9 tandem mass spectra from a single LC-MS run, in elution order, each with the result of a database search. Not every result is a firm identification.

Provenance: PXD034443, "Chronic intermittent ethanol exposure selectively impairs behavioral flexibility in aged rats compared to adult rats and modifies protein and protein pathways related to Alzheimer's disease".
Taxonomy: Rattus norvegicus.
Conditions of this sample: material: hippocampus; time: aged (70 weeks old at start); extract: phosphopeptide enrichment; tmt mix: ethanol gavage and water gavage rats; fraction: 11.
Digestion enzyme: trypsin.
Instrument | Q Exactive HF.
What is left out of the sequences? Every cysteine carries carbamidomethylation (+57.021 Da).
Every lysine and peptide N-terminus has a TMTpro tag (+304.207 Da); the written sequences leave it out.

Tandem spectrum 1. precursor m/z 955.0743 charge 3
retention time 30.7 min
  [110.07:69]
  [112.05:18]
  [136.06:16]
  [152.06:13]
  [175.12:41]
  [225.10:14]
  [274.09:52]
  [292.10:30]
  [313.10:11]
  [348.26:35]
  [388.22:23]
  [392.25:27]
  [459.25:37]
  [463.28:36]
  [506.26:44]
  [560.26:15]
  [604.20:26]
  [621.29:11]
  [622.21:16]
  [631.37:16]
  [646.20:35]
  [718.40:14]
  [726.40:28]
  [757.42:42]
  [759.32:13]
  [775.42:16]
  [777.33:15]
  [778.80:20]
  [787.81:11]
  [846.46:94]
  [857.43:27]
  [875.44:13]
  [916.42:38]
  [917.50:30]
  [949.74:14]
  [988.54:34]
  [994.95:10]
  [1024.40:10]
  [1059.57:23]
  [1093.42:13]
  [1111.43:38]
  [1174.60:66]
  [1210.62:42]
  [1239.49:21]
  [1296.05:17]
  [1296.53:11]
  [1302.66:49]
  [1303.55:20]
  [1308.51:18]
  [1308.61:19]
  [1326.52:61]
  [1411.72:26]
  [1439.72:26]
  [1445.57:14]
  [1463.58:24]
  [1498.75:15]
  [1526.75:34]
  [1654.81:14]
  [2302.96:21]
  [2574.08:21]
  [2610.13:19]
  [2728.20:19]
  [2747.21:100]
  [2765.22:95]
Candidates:
1. SAPASGAAAADQHSQSSCSS[+79.9663]DTTER (toss-up)
2. SAPASGAAAADQHSQSSCS[+79.9663]SDTTER (toss-up)
The peaks do not settle the modification site.
Observed mass: 2862.201 Da
Assignments (top candidate): 175.12 is y1 | 506.26 is y4 | 621.29 is y5 | 392.25 is b1 | 463.28 is b2 | 631.37 is b4 | 718.40 is b5 | 775.42 is b6 | 846.46 is b7 | 917.50 is b8 | 988.54 is b9 | 1059.57 is b10 | 1174.60 is b11 | 1302.66 is b12 | 1439.72 is b13 | 1526.75 is b14 | 1654.81 is b15 | 994.95 is b18++ | 777.33 is y7-H3PO4 | 1024.40 is y9-H3PO4 | 1111.43 is y10-H3PO4 | 1239.49 is y11-H3PO4 | 1326.52 is y12-H3PO4 | 1463.58 is y13-H3PO4 | 2302.96 is y23-H3PO4 | 757.42 is b6-H2O | 1296.05 is b24-H3PO4++ | 1411.72 is a13 | 1498.75 is a14 | 225.10 is int. HS | 110.07 is immonium H

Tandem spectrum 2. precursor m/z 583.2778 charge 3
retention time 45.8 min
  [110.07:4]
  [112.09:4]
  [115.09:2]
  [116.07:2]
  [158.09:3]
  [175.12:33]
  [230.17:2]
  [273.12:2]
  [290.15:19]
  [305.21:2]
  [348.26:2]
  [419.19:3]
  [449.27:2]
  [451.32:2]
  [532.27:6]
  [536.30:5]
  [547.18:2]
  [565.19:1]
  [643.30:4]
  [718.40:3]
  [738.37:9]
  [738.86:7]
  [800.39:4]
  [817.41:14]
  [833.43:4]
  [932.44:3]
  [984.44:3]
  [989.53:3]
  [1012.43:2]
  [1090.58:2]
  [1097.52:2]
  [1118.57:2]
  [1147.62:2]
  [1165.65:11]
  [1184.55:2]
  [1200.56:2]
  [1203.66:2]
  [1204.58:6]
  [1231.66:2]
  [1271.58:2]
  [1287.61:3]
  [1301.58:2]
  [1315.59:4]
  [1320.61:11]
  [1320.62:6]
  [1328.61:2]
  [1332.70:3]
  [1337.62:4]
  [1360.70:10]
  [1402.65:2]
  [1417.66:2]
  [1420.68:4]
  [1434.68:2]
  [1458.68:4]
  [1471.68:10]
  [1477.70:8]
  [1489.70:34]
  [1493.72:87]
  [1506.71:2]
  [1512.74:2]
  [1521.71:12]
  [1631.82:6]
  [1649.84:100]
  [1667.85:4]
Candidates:
1. GSSLS[+79.9663]DREIEDR (very likely)
Modified residues: phosphorylation on S5
Error: +0.3 ppm
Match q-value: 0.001
Observed mass: 1746.812 Da
Assignments: 175.12 is y1 | 290.15 is y2 | 419.19 is y3 | 532.27 is y4 | 817.41 is y6 | 932.44 is y7 | 449.27 is b2 | 536.30 is b3 | 1458.68 is b10 | 158.09 is y1-NH3 | 273.12 is y2-NH3 | 643.30 is y5-H2O | 800.39 is y6-NH3 | 718.40 is b5-H3PO4 | 833.43 is b6-H3PO4 | 989.53 is b7-H3PO4 | 1118.57 is b8-H3PO4 | 1231.66 is b9-H3PO4 | 1360.70 is b10-H3PO4 | 738.37 is b11-H3PO4++ | 112.09 is immonium R-NH3 | 305.21 is cleaved tag

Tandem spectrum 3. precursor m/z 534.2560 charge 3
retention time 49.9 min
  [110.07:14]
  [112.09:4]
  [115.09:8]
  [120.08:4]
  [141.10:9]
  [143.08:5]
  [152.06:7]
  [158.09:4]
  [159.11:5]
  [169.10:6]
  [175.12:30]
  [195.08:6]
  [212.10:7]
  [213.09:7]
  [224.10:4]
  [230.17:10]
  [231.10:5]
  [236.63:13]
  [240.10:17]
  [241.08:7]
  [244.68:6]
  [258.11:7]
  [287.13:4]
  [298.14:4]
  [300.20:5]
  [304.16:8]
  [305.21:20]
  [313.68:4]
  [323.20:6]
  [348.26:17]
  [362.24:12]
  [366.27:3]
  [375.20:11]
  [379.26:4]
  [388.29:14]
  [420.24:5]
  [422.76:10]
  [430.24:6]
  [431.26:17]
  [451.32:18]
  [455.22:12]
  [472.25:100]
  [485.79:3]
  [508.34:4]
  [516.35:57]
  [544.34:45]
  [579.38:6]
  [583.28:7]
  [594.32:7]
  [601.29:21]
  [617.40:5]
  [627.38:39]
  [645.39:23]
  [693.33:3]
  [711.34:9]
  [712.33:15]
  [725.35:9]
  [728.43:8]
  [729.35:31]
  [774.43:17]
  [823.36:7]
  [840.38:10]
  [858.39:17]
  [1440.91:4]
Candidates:
1. GS[+79.9663]LTEQEPAER (near certain)
Modified residues: phosphorylation on S2
Error: -0.3 ppm
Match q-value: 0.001
Observed mass: 1599.746 Da
Assignments: 175.12 is y1 | 304.16 is y2 | 375.20 is y3 | 472.25 is y4 | 236.63 is y4++ | 601.29 is y5 | 729.35 is y6 | 858.39 is y7 | 362.24 is b1 | 158.09 is y1-NH3 | 287.13 is y2-NH3 | 455.22 is y4-NH3 | 583.28 is y5-H2O | 711.34 is y6-H2O | 712.33 is y6-NH3 | 840.38 is y7-H2O | 431.26 is b2-H3PO4 | 544.34 is b3-H3PO4 | 645.39 is b4-H3PO4 | 725.35 is b4-H2O | 774.43 is b5-H3PO4 | 141.10 is int. PA-CO | 169.10 is int. PA | 213.09 is int. TE-H2O | 231.10 is int. TE | 240.10 is int. EQ-H2O | 258.11 is int. EQ | 298.14 is int. EPA | 112.09 is immonium R-NH3 | 305.21 is cleaved tag

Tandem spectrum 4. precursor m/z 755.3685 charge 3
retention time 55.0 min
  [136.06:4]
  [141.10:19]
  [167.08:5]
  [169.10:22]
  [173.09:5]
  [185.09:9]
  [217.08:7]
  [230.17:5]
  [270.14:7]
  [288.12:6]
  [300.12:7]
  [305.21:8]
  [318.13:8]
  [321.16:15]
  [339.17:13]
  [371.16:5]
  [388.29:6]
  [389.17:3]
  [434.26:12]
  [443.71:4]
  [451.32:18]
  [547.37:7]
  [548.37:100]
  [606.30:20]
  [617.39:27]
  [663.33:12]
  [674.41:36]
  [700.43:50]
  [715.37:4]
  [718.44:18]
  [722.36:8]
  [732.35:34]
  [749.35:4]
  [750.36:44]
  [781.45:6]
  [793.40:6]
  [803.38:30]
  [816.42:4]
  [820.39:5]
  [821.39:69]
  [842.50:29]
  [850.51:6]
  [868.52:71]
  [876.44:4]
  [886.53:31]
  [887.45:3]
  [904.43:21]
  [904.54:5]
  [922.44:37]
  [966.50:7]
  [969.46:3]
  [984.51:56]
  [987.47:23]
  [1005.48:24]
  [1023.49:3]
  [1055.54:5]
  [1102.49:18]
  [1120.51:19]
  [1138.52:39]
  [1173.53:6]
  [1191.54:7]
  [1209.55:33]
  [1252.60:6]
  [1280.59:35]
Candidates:
1. EGDGSATTDAAPATS[+79.9663]PK (near certain)
Modified residues: phosphorylation on S15
Error: -1.3 ppm
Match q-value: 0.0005
Observed mass: 2263.084 Da
Assignments: 451.32 is y1 | 548.37 is y2 | 715.37 is y3 | 816.42 is y4 | 887.45 is y5 | 984.51 is y6 | 1055.54 is y7 | 434.26 is b1 | 606.30 is b3 | 663.33 is b4 | 750.36 is b5 | 821.39 is b6 | 922.44 is b7 | 1023.49 is b8 | 1138.52 is b9 | 1209.55 is b10 | 1280.59 is b11 | 617.39 is y3-H3PO4 | 718.44 is y4-H3PO4 | 886.53 is y6-H3PO4 | 966.50 is y6-H2O | 732.35 is b5-H2O | 803.38 is b6-H2O | 904.43 is b7-H2O | 1005.48 is b8-H2O | 1120.51 is b9-H2O | 1191.54 is b10-H2O | 722.36 is a5 | 793.40 is a6 | 1252.60 is a11 | 141.10 is int. AP-CO | 169.10 is int. AP | 173.09 is int. AT | 217.08 is int. TD | 270.14 is int. PAT | 288.12 is int. TDA | 300.12 is int. TTD-H2O | 318.13 is int. TTD | 389.17 is int. ATTD | 305.21 is cleaved tag

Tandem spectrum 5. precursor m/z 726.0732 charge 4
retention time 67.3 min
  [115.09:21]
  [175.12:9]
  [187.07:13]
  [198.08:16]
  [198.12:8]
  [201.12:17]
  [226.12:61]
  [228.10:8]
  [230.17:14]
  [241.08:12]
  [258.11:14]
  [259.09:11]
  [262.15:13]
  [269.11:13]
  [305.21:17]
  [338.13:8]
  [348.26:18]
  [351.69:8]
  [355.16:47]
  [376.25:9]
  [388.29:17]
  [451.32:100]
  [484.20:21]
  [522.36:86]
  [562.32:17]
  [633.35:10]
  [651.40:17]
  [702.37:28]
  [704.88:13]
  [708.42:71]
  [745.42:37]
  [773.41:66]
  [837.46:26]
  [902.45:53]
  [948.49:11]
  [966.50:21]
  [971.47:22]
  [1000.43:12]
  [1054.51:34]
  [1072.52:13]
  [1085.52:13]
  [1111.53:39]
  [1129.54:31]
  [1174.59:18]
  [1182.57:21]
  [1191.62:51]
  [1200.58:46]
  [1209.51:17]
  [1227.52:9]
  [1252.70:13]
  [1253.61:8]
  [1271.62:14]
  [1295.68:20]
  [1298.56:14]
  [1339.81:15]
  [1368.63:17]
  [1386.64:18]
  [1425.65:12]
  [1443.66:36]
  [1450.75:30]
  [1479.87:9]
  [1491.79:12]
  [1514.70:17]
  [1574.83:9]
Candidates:
1. AGEAS[+79.9663]AES[+79.9663]TGAADGAPQEEGEAK (toss-up)
2. AGEAS[+79.9663]AEST[+79.9663]GAADGAPQEEGEAK (toss-up)
The peaks do not settle the modification site.
Observed mass: 2900.264 Da
Assignments (top candidate): 451.32 is y1 | 522.36 is y2 | 651.40 is y3 | 708.42 is y4 | 837.46 is y5 | 966.50 is y6 | 1191.62 is y8 | 376.25 is b1 | 562.32 is b3 | 633.35 is b4 | 1000.43 is b7 | 948.49 is y6-H2O | 1174.59 is y8-NH3 | 702.37 is b5-H3PO4 | 773.41 is b6-H3PO4 | 902.45 is b7-H3PO4 | 1227.52 is b10-H3PO4 | 1298.56 is b11-H3PO4 | 348.26 is a1 | 187.07 is int. GE | 198.12 is int. PQ-CO | 226.12 is int. PQ | 241.08 is int. EE-H2O | 258.11 is int. QE | 259.09 is int. EE | 355.16 is int. PQE | 484.20 is int. PQEE | 305.21 is cleaved tag

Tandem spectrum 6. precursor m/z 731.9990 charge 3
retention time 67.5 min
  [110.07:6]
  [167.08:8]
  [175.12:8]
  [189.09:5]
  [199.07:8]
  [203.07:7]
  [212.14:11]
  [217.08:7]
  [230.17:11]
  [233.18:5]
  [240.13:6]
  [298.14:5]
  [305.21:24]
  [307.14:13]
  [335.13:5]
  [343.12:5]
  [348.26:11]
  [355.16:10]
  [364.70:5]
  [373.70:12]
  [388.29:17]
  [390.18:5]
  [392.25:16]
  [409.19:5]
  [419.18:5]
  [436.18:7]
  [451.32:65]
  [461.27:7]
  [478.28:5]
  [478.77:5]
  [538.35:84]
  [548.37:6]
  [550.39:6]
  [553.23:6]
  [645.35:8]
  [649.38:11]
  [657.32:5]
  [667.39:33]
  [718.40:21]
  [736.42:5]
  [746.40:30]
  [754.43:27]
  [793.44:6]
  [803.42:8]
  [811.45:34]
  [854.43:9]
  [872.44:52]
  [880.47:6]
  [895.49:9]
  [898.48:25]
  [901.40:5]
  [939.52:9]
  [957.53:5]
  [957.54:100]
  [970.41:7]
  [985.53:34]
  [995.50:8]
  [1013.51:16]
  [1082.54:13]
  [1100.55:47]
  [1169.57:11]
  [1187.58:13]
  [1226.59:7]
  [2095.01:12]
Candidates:
1. SS[+79.9663]PSTGS[+79.9663]LDSGSESK (likely)
2. SSPS[+79.9663]TGS[+79.9663]LDSGSESK (long shot)
The peaks do not settle the modification site.
Observed mass: 2192.975 Da
Assignments (top candidate): 451.32 is y1 | 538.35 is y2 | 667.39 is y3 | 754.43 is y4 | 811.45 is y5 | 898.48 is y6 | 1013.51 is y7 | 392.25 is b1 | 901.40 is b6 | 649.38 is y3-H2O | 736.42 is y4-H2O | 793.44 is y5-H2O | 880.47 is y6-H2O | 995.50 is y7-H2O | 461.27 is b2-H3PO4 | 645.35 is b4-H3PO4 | 746.40 is b5-H3PO4 | 803.42 is b6-H3PO4 | 970.41 is b7-H3PO4 | 189.09 is int. ST | 199.07 is int. SE-H2O | 203.07 is int. DS | 217.08 is int. SE | 305.21 is cleaved tag

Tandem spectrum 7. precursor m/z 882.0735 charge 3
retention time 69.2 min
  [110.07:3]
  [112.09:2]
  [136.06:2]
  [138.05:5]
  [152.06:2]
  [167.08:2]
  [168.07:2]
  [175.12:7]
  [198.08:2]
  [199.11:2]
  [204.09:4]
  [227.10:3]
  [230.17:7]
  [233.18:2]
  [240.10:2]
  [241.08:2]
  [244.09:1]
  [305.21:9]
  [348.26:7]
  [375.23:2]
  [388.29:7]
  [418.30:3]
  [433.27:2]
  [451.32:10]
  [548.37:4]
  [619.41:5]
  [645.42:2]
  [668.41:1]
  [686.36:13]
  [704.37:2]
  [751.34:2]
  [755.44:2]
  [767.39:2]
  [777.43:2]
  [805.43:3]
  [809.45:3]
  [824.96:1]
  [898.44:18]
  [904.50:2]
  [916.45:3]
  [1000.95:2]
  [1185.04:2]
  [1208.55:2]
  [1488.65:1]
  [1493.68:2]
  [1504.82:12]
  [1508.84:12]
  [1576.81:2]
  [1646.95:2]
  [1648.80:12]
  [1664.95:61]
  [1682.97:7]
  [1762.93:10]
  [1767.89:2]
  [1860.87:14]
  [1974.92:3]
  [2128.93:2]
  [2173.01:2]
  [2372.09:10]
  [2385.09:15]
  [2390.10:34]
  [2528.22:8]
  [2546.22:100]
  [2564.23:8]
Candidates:
1. IEEEVSEQERDPDGGAGS[+79.9663]LSR (very likely)
Modified residues: phosphorylation on S18
Error: +0.0 ppm
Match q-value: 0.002
Observed mass: 2643.199 Da
Assignments: 175.12 is y1 | 375.23 is y3 | 418.30 is b1 | 805.43 is b4 | 904.50 is b5 | 767.39 is b10++ | 1648.80 is b11 | 1860.87 is b13 | 1974.92 is b15 | 686.36 is y8-H3PO4 | 898.44 is y10-H3PO4 | 2128.93 is y20-H3PO4 | 777.43 is a4 | 112.09 is immonium R-NH3 | 305.21 is cleaved tag

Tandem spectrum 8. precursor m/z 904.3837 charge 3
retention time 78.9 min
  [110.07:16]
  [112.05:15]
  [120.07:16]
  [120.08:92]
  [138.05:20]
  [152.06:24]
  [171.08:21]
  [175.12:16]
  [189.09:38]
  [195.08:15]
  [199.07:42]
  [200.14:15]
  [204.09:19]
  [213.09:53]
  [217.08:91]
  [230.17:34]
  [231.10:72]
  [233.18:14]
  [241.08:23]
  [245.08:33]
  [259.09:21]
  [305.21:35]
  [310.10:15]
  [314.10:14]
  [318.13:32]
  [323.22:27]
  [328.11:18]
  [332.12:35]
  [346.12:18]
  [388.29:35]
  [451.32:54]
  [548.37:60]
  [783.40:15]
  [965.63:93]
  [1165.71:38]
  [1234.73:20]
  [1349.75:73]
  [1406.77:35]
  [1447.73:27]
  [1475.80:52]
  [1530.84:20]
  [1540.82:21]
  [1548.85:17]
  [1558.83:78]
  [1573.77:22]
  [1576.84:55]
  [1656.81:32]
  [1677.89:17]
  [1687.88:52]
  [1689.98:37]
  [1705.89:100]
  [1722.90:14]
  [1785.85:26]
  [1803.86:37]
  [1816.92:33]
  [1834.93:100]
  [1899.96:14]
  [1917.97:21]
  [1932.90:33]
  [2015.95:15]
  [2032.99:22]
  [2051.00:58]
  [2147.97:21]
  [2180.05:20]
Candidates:
1. KLDAES[+79.9663]DGS[+79.9663]TEETDESET (likely)
2. KLDAES[+79.9663]DGST[+79.9663]EETDESET (long shot)
3. KLDAES[+79.9663]DGSTEETDES[+79.9663]ET (long shot)
The peaks do not settle the modification site.
Observed mass: 2710.129 Da
Assignments (top candidate): 120.07 is y1 | 965.63 is b3 | 1165.71 is b5 | 1447.73 is b7 | 231.10 is y2-H2O | 318.13 is y3-H2O | 1234.73 is b6-H3PO4 | 1349.75 is b7-H3PO4 | 1406.77 is b8-H3PO4 | 1573.77 is b9-H3PO4 | 1803.86 is b11-H3PO4 | 1932.90 is b12-H3PO4 | 328.11 is int. ETD-H2O | 346.12 is int. ETD | 305.21 is cleaved tag

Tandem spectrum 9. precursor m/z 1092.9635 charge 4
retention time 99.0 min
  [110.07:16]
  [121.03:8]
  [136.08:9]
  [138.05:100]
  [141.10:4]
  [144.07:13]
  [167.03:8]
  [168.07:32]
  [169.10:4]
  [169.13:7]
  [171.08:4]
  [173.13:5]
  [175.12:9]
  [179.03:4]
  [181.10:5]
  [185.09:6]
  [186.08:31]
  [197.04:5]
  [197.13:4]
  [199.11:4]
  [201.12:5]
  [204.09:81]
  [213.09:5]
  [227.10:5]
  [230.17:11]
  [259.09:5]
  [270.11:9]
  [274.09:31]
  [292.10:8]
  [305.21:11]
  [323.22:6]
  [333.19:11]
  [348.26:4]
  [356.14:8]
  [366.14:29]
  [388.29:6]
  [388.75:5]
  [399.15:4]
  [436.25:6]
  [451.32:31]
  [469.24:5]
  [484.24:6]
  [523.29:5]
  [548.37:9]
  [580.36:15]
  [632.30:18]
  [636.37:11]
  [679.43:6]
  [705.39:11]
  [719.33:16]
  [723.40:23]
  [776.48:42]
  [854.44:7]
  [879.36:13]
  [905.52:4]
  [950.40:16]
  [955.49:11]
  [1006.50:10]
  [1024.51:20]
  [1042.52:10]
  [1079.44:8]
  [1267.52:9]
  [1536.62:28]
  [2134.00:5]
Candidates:
1. MSLSMTSITSASEAS[+79.9663]PEHM[+15.9949]PELDPGDSTEACSPSDTGR (toss-up)
2. MSLSMTSITS[+79.9663]ASEASPEHM[+15.9949]PELDPGDSTEACSPSDTGR (long shot)
3. MSLSMTSITSAS[+79.9663]EASPEHM[+15.9949]PELDPGDSTEACSPSDTGR (long shot)
4. MSLSMTSIT[+79.9663]SASEASPEHM[+15.9949]PELDPGDSTEACSPSDTGR (long shot)
The peaks do not settle the modification site.
Observed mass: 4367.825 Da
Assignments (top candidate): 175.12 is y1 | 333.19 is y3 | 632.30 is y6 | 719.33 is y7 | 879.36 is y8 | 950.40 is y9 | 1079.44 is y10 | 1267.52 is y12 | 1536.62 is y15 | 436.25 is b1 | 523.29 is b2 | 636.37 is b3 | 723.40 is b4 | 854.44 is b5 | 955.49 is b6 | 1042.52 is b7 | 705.39 is b4-H2O | 1024.51 is b7-H2O | 2134.00 is b18-H3PO4 | 270.11 is int. DPG | 110.07 is immonium H | 305.21 is cleaved tag